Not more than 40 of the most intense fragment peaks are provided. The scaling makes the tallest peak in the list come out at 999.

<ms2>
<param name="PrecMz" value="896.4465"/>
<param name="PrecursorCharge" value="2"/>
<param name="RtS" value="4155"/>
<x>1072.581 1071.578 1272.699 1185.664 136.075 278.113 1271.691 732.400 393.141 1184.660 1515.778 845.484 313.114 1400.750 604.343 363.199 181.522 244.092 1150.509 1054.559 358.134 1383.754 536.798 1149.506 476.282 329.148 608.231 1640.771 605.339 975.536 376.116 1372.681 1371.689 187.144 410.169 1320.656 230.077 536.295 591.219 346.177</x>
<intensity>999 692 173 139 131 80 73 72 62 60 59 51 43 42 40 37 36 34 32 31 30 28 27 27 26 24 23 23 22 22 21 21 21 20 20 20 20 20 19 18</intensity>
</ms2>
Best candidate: YNDQSLPEIQQLSTR, confident
Modified residues: none
Molecular formula: C76H122N22O28
Share of listed intensity explained: 45%
Bonds covered: 10 of 14
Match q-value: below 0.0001
From protein: Uncharacterized protein (TGME49_309600, A0A125YR84)
Protein's organism: Toxoplasma gondii
Precursor neutral mass: 1790.878 Da
Order not shown by the fragments: Y1-N2, P7-E8, S13-R15
Peak annotations: 363.20 (y3), 476.28 (y4), 604.34 (y5), 732.40 (y6), 845.48 (y7), 1071.58 (y9), 536.30 (y9²⁺), 1184.66 (y10), 1271.69 (y11), 278.11 (b2), 393.14 (b3), 608.23 (b5), 1054.56 (y9-NH3), 376.12 (b3-NH3), 230.08 (int(ND)), 244.09 (int(DQ)), 358.13 (int(NDQ)), 136.08 (imm Y)

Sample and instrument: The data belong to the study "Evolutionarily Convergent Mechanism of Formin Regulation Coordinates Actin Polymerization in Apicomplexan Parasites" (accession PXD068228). Sampled organism(s): Toxoplasma gondii ME49. The sample: strain: ME49; extract: in-gel tryptic digest. The digestion used trypsin. Recorded on Orbitrap Eclipse.